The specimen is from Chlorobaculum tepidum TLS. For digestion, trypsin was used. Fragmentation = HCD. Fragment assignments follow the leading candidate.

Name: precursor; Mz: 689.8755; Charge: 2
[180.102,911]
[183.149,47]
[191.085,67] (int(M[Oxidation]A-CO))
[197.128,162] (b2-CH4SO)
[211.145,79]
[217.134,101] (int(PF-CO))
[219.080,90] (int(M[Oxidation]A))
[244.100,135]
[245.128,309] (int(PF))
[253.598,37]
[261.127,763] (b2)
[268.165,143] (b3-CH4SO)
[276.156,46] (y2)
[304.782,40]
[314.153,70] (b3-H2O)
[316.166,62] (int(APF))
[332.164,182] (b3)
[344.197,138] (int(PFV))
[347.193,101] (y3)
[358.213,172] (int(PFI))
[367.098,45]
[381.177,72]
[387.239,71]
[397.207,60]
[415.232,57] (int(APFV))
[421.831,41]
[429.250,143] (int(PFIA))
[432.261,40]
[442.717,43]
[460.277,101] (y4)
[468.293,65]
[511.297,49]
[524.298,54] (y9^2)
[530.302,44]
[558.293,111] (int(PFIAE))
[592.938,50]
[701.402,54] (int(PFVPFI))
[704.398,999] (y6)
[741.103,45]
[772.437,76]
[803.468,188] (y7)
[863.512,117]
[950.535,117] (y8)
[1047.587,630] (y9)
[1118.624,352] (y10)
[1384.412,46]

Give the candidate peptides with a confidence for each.
LM[Oxidation]APFVPFIAEK (high)

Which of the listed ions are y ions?
y2, y3, y4, y6, y7, y8, y9 and y10.

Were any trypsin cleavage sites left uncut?
No site was missed.

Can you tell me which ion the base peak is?
m/z 704.398 corresponds to y6, i.e. the last 6 residues (PFIAEK), charge 1+.